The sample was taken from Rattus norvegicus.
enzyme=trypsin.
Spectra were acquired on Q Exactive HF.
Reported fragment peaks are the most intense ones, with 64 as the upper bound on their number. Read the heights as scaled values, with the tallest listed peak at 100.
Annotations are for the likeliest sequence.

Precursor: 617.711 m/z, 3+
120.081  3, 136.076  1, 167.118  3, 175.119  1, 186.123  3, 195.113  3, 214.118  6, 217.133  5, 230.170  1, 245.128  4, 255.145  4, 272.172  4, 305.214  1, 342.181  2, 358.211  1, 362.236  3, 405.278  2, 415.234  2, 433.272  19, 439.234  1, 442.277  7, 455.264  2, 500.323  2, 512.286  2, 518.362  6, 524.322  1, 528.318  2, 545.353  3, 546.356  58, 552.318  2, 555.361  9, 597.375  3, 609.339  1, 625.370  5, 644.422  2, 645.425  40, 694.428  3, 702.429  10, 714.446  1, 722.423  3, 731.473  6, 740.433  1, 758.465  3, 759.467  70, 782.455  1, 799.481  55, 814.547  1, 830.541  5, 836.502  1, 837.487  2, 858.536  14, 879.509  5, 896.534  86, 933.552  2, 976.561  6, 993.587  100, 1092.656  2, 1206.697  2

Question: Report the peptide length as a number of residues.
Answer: 15 residues in total.

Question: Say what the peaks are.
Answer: 175.119 [y1 +R]; 272.172 [y2 +P]; 442.277 [y4 +GL]; 555.361 [y5 +L]; 702.429 [y6 +F]; 799.481 [y7 +P]; 896.534 [y8 +P]; 993.587 [y9 +P]; 1092.656 [y10 +V]; 1206.697 [y11 +N]; 362.236 [b1 +(+304.21)-G]; 433.272 [b2 +A]; 546.356 [b3 +L]; 645.425 [b4 +V]; 759.467 [b5 +N]; 858.536 [b6 +V]; 255.145 [y2-NH3]; 782.455 [y7-NH3]; 879.509 [y8-NH3]; 976.561 [y9-NH3]; 405.278 [a2]; 518.362 [a3]; 731.473 [a5]; 830.541 [a6]; 167.118 [internal-PP-CO]; 186.123 [internal-VN-CO]; 195.113 [internal-PP]; 214.118 [internal-VN]; 217.133 [internal-PF-CO]; 245.128 [internal-PF]; 342.181 [internal-PPF]; 358.211 [internal-PFL]; 415.234 [internal-PFLG]; 439.234 [internal-PPPF]; 455.264 [internal-PPFL]; 512.286 [internal-PPFLG]; 528.318 [internal-PFLGL]; 552.318 [internal-PPPFL]; 609.339 [internal-PPPFLG]; 625.370 [internal-PPFLGL]; 120.081 [imm. F]; 305.214 [intact tag]

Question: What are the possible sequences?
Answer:
1. (+304.21)-GALVNVPPPFLGLPR: firm

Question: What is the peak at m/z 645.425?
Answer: That's b4 at m/z 645.425, in other words the first 4 residues (GALV), charge 1+.

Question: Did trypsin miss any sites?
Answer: The peptide contains none.

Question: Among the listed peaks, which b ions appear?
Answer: b1, b2, b3, b4, b5 and b6.

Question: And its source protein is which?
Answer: Valine--tRNA ligase (Vars1, Q04462), residues 619 to 633; number of other genes with the same peptide: 1.